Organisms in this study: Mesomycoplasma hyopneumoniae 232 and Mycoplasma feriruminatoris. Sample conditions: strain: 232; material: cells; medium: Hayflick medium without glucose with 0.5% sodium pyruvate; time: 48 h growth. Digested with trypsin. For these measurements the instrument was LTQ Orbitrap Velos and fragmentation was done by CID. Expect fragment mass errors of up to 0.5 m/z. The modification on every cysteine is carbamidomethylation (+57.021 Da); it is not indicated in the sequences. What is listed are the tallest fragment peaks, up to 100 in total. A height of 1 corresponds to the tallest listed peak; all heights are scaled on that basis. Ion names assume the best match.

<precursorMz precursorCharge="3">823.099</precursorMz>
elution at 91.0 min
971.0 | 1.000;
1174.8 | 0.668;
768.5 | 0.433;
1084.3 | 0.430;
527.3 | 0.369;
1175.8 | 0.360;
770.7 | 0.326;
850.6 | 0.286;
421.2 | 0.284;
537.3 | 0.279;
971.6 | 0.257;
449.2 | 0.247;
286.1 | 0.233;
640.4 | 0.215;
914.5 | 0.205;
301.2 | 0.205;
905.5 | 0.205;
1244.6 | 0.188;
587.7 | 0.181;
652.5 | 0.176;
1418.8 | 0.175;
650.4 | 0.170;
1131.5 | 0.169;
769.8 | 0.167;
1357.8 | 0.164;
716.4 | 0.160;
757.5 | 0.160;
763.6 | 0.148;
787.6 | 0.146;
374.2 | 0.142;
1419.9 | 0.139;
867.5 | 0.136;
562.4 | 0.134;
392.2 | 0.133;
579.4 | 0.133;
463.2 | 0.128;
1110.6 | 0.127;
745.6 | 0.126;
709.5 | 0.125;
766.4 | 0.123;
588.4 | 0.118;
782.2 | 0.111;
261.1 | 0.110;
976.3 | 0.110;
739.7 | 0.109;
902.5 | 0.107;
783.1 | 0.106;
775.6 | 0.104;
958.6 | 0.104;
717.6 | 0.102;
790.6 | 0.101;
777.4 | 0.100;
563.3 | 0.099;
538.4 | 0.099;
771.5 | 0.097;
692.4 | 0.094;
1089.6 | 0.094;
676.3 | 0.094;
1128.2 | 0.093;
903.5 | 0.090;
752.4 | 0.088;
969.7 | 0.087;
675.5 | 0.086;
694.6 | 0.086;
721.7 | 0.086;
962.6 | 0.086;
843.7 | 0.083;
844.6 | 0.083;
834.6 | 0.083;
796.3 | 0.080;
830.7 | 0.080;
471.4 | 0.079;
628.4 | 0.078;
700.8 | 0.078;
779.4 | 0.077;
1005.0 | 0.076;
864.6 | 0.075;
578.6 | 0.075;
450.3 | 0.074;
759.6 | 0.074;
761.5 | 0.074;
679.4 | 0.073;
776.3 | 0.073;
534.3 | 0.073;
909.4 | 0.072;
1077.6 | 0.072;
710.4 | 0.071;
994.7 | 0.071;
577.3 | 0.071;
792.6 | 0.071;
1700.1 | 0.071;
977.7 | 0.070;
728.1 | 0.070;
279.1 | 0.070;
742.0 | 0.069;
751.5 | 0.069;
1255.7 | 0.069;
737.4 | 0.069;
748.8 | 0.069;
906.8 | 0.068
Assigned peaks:
301.2: y3
527.3: y5
640.4: y6
768.5: y7
867.5: y8
1110.6: y10
969.7: y17^2+
1005.0: y18^2+
1128.2: y20^2+
1131.5: b10
1244.6: b11
1357.8: b12
679.4: b12^2+
850.6: b15^2+
914.5: b16^2+
971.0: b17^2+
1084.3: b19^2+
977.7: y9-H2O
905.5: b16-H2O^2+
Candidate: IVFVANQDDEIIDQVQLPEPGK
Certainty: almost certain
Alternatives: none close
Modified residues: none
Elemental formula: C110H175N27O37
Share of listed intensity explained: 31%
Bonds covered: 11 of 21
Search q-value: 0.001
Protein match: P95 outer membrane protein (P95, Q601C2)
Protein positions: 802-823
Species: Mesomycoplasma hyopneumoniae
Precursor neutral mass: 2466.275 Da